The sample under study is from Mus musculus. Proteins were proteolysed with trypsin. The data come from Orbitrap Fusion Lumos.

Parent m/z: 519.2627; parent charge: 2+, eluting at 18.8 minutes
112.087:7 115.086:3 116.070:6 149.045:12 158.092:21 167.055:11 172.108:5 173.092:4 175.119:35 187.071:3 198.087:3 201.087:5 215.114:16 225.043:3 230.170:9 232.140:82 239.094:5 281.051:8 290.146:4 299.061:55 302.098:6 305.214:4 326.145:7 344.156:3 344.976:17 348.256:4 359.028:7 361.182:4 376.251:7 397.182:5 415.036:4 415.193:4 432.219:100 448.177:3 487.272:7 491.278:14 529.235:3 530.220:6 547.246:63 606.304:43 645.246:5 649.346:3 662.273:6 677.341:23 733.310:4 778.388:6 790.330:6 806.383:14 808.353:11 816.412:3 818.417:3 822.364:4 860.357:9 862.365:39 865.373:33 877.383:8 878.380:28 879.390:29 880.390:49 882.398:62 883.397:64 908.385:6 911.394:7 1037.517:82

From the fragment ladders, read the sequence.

Given a precursor m/z of 519.2627 and a charge of 2+, the neutral mass equals 1036.511 Da.

y series | from C-terminus | start H2O + H+ (19.018):
y1 175.119: +156.101 = R
y2 232.140: +57.021 = G
y3 361.182: +129.042 = E
y4 432.219: +71.037 = A
y5 547.246: +115.027 = D
y6 662.273: +115.027 = D
Step from the final y ion to the whole peptide (MH+): 375.25 = A with the terminal +304.21

b ions in order from the N-terminus, measured from a proton (1.007):
b1 376.251: +375.244 = A with the terminal +304.21
b2 491.278: +115.027 = D
b3 606.304: +115.026 = D
b4 677.341: +71.037 = A
b5 806.383: +129.042 = E
End of the b ladder to MH+ - H2O: 213.12 = a mass that would fit G + R, or N + V

The peptide (tmtpro)-ADDAEGR is the match, with a theoretical mass of 1036.511 Da.

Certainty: 99%
Annotation: 175.119 -> y1 +R | 232.140 -> y2 +G | 361.182 -> y3 +E | 432.219 -> y4 +A | 547.246 -> y5 +D | 662.273 -> y6 +D | 376.251 -> b1 +(tmtpro)-A | 491.278 -> b2 +D | 606.304 -> b3 +D | 677.341 -> b4 +A | 806.383 -> b5 +E | 158.092 -> y1-NH3 | 215.114 -> y2-NH3 | 344.156 -> y3-NH3 | 415.193 -> y4-NH3 | 529.235 -> y5-H2O | 530.220 -> y5-NH3 | 645.246 -> y6-NH3 | 348.256 -> a1 | 649.346 -> a4 | 778.388 -> a5 | 1037.517 -> prec | 173.092 -> internal AE-CO | 187.071 -> internal DA | 201.087 -> internal AE | 302.098 -> internal DDA | 112.087 -> R-NH3 immonium | 305.214 -> whole tag